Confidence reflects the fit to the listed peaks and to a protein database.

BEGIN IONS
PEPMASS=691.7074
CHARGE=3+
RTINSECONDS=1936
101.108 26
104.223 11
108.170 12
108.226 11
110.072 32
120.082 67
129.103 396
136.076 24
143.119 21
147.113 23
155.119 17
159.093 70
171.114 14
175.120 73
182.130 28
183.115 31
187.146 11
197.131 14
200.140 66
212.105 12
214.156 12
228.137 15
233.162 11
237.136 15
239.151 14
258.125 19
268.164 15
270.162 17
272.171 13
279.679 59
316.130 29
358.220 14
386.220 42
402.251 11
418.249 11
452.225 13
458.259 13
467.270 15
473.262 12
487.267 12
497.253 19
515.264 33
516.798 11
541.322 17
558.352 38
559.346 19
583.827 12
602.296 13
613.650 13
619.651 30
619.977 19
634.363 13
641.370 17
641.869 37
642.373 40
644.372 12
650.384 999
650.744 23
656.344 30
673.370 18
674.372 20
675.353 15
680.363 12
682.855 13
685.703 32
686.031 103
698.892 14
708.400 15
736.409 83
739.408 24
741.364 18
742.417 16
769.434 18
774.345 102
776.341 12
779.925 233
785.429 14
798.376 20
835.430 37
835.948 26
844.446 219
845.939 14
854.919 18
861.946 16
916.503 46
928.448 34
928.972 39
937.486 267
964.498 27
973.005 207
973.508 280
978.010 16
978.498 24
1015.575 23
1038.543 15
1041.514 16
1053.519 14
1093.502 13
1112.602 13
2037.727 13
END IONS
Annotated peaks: 650.384: y_11++ | 973.508: y_17++ isotope | 937.486: y_16++ | 779.925: y_14++ | 844.446: y_15++ | 973.005: y_17++ | 686.031: precursor-NH3+++ | 774.345: b_7 | 736.409: y_13++ | 175.120: y_1 | 159.093: Imm-W | 120.082: Imm-F | 200.140: b_2 | 279.679: y_4++ | 916.503: y_7-NH3 | 386.220: b_3 | 642.373: y_11-NH3++ isotope | 928.972: y_16-NH3++ | 558.352: y_4 | 641.869: y_11-NH3++ | 515.264: b_4 | 685.703: precursor-H2O+++ | 183.115: b_2-NH3 | 656.344: y_5-NH3 | 316.130: WE internal | 182.130: b_2-H2O | 964.498: y_17-NH3++ | 101.108: a_1 | 1015.575: y_8-NH3 | 143.119: GI-CO internal | 258.125: AW internal | 497.253: b_4-H2O | 769.434: y_6-NH3 | 541.322: y_4-NH3 | 1041.514: b_10 | 467.270: y_7++ | 228.137: IN internal | 171.114: GI internal | 698.892: y_12-H2O++ | 602.296: b_5 | 487.267: a_4 | 402.251: y_3 | 516.798: y_8++
Peptide call: KAWESGDPGIVFLDRINR (0.99)
Modified residues: none
Molecular formula: C93H145N27O27
Calculated monoisotopic mass: 2072.0803 Da
Error: +9.7 ppm
Intensity explained: 73%
Backbone bonds with an ion: 11 of 17
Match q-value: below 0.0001
Source protein: Ribonucleoside-diphosphate reductase (C3Y92_19175, A0A4P6HQG1)
Order taken from the database: G6-D7, P8-I10, F12-D14, I16-N17

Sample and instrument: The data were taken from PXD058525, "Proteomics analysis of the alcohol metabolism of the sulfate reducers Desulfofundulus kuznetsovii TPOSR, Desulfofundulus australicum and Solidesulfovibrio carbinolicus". Sample conditions: material: cells; genotype: wild type; treatment: electron donor: methanol; dose: 20 mM; medium: sulfate basal medium with cobalt and vitamin B12; time: mid-exponential phase. The proteins had been digested by trypsin. The fragmentation method was HCD, and the measurements were made on Orbitrap Exploris 480.